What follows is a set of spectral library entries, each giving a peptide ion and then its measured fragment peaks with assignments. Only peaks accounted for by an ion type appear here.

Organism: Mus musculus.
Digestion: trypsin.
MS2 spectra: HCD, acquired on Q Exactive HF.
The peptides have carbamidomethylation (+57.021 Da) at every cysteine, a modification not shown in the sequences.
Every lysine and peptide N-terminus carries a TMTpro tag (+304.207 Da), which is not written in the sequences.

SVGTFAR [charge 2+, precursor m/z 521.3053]
#1 120.081 (620) "immonium F"
#2 158.093 (342) "y1-NH3"
#3 175.119 (999) "y1"
#4 221.129 (66) "TF-CO internal"
#5 229.130 (186) "y2-NH3"
#6 240.134 (52) "VGT-H2O internal"
#7 246.156 (101) "y2"
#8 249.124 (61) "TF internal"
#9 258.145 (52) "VGT internal"
#10 305.215 (87) "intact tag"
#11 376.198 (144) "y3-NH3"
#12 377.182 (122) "GTFA internal"
#13 392.246 (212) "b1"
#14 393.224 (108) "y3"
#15 473.304 (58) "b2-H2O"
#16 491.315 (197) "b2"
#17 534.267 (98) "y5-NH3"
#18 548.338 (286) "b3"
#19 551.294 (96) "y5"
#20 621.390 (138) "a4"
#21 631.374 (312) "b4-H2O"
#22 633.334 (50) "y6-NH3"
#23 649.385 (537) "b4"
#24 650.361 (118) "y6"
#25 768.457 (108) "a5"
#26 778.441 (66) "b5-H2O"
#27 796.453 (96) "b5"
Estimated confidence: 99%

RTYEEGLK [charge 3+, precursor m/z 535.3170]
#1 136.076 (489) "immonium Y"
#2 231.162 (139) "b1(2+)"
#3 305.215 (853) "intact tag"
#4 451.320 (999) "y1"
#5 492.260 (106) "b5(2+)"
#6 545.337 (272) "b2-NH3"
#7 563.315 (190) "y7-H2O(2+)"
#8 564.403 (127) "y2"
#9 621.427 (376) "y3"
#10 708.398 (192) "b3-NH3"
#11 750.470 (116) "y4"
#12 826.478 (105) "a4"
#13 837.443 (191) "b4-NH3"
#14 854.470 (137) "b4"
#15 966.487 (158) "b5-NH3"
#16 983.511 (157) "b5"
#17 1040.533 (157) "b6"
Estimated confidence: 99%

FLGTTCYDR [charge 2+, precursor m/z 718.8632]
#1 120.081 (108) "immonium F"
#2 136.076 (195) "immonium Y"
#3 157.109 (78) "y1-H2O"
#4 158.093 (172) "y1-NH3"
#5 175.119 (999) "y1"
#6 273.120 (90) "y2-NH3"
#7 305.214 (380) "intact tag"
#8 424.288 (177) "a1"
#9 436.183 (66) "y3-NH3"
#10 439.129 (107) "CYD internal"
#11 452.283 (378) "b1"
#12 453.210 (76) "y3"
#13 565.367 (164) "b2"
#14 596.213 (107) "y4-NH3"
#15 613.240 (71) "y4"
#16 622.389 (123) "b3"
#17 705.425 (47) "b4-H2O"
#18 714.289 (63) "y5"
#19 723.437 (80) "b4"
#20 806.474 (73) "b5-H2O"
#21 824.484 (63) "b5"
#22 872.358 (107) "y7"
#23 985.442 (93) "y8"
Estimated confidence: 99%